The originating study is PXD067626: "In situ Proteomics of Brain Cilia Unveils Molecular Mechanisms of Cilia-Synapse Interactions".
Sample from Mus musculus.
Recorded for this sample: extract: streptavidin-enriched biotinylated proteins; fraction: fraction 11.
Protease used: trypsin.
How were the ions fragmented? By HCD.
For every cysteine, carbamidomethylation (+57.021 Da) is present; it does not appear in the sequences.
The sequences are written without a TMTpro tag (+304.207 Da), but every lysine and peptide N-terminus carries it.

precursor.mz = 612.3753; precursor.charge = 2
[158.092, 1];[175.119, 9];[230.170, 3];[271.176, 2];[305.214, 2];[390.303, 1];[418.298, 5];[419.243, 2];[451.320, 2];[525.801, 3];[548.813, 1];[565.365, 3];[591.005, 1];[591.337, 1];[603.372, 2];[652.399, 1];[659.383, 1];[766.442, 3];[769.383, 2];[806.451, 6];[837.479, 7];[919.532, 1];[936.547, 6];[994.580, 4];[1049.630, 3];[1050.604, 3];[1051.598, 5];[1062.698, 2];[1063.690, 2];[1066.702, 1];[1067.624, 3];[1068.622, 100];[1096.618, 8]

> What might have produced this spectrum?
LFSNAVLR 0.99

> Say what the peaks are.
175.119: y1+; 837.479: b5+; 806.451: y7+; 936.547: b6+; 418.298: b1+; 766.442: b4+; 565.365: b2+; 1049.630: b7+; 271.176: y2-NH3+; 305.214: tag ion; 603.372: parent-H2O++; 659.383: y6+; 390.303: a1+; 158.092: y1-NH3+; 652.399: b3+

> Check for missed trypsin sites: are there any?
No.